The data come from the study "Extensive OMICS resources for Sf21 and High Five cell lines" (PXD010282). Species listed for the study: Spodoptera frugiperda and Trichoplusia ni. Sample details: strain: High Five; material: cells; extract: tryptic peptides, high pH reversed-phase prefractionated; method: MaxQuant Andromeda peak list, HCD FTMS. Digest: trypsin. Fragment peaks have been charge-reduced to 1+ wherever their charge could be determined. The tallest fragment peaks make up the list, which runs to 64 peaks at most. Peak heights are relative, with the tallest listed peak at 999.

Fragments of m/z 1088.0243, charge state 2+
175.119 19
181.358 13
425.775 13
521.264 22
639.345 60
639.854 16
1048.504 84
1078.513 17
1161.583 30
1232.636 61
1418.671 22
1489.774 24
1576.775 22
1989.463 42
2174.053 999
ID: GGAVGEQSAWALGNIAGDGTSTR
Confidence in the match: 0.90
Chemical formula: C90H143N29O34 | Error: -0.5 ppm | Share of listed intensity explained: 16% | Protein: Importin subunit alpha (LOC113498599, A0A7E5W2I6) | Location: 170-192 | Organism: Trichoplusia ni | Measured neutral mass: 2174.034 Da | Order taken from the database: G1-Q7, S8-W10, G13-D18, G19-T22
Interpreted peaks: 175.12 -> y1 | 521.26 -> y5 | 1048.50 -> y11 | 1161.58 -> y12 | 1232.64 -> y13 | 1576.78 -> y16